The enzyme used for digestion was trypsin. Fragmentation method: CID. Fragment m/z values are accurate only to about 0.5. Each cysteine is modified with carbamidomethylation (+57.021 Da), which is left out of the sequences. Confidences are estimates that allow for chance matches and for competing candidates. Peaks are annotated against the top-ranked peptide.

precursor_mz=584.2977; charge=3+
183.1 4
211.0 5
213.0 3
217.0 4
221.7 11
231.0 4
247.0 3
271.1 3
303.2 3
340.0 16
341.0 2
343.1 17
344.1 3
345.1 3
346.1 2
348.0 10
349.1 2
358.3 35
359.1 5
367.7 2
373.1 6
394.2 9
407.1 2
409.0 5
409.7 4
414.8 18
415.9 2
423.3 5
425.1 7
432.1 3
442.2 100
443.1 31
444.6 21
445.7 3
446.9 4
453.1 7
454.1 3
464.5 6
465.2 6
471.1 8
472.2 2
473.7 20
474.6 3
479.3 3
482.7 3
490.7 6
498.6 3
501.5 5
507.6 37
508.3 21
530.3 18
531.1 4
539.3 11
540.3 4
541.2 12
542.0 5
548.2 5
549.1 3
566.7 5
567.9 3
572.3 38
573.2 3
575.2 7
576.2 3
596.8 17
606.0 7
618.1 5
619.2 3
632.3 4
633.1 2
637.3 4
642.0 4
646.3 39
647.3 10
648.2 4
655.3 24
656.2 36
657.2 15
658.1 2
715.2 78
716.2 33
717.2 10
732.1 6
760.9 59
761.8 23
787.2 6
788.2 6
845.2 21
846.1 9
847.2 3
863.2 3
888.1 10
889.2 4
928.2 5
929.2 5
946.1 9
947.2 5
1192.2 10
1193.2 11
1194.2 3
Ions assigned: 442.2 -> y4, 760.9 -> y14++, 646.3 -> b12-H2O++, 507.6 -> y14+++, 656.2 -> y6, 443.1 -> y4 isotope, 655.3 -> b12++, 444.6 -> y8++, 473.7 -> b9-H2O++, 596.8 -> b11-H2O++, 657.2 -> y6 isotope, 541.2 -> y5, 539.3 -> b10-H2O++, 221.7 -> y4++, 394.2 -> y7++, 787.2 -> y7, 548.2 -> b10++, 542.0 -> y5 isotope, 231.0 -> b2, 482.7 -> b9++, 863.2 -> b8
Candidates:
  ETPEGHVITMDVPGLR	0.99
Modifications: none
Elemental formula: C75H123N21O25S
Monoisotopic mass: 1749.8720 Da
Explained intensity: 42%
Observed mass: 1749.871 Da